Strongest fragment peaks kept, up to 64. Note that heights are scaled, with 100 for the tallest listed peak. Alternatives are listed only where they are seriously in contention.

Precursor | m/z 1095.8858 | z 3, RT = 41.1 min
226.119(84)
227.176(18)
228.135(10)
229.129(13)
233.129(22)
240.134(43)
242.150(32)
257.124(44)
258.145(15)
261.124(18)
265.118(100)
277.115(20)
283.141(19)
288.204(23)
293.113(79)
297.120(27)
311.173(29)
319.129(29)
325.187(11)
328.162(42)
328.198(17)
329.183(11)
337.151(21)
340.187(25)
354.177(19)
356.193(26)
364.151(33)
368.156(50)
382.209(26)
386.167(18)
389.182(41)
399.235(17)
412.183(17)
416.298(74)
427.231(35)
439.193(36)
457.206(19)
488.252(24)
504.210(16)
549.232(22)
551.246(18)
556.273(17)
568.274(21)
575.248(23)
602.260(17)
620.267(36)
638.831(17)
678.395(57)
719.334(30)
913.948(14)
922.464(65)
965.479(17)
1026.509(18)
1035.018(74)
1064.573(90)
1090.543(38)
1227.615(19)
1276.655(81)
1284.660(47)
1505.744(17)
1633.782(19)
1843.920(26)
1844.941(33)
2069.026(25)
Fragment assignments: 226.119 internal-QP, 240.134 internal-LGS-18, 242.150 internal-IQ, 257.124 internal-AGGA, 258.145 internal-LGS, 265.118 a2, 288.204 y2, 293.113 b2, 311.173 internal-SIQ-18, 329.183 internal-SIQ, 340.187 internal-PIE, 354.177 internal-QPQ, 364.151 b3, 416.298 y3, 549.232 b6, 568.274 internal-PIENN, 602.260 b7-18, 620.267 b7, 638.831 y11^2, 678.395 y5, 719.334 b8, 913.948 y16-17^2, 922.464 y16^2, 1026.509 y18-17^2, 1035.018 y18^2, 1064.573 y9, 1090.543 y19-17^2, 1227.615 y22^2, 1276.655 y11, 1633.782 y14, 1843.920 y16, 2069.026 y18
Peptide: YEAGGAAVLGSIQPQPIENNPDGTLDFDKLR (confidence 90%)
Modifications: none | Error: +1.3 ppm | Intensity explained: 63% | Bond coverage: 14 of 30 | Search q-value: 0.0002 | Measured neutral mass: 3284.636 Da | Order not shown by the fragments: Y1-E2, G4-A6, G10-Q13, P14-Q15, P16-I17, E18-N20, P21-D22, G23-D26, F27-D28, L30-R31

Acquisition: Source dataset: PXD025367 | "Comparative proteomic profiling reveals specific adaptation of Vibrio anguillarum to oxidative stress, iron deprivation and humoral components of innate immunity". The sample analysed here came from Vibrio anguillarum. Proteins were subjected to digestion with trypsin. Setup: Q Exactive, HCD.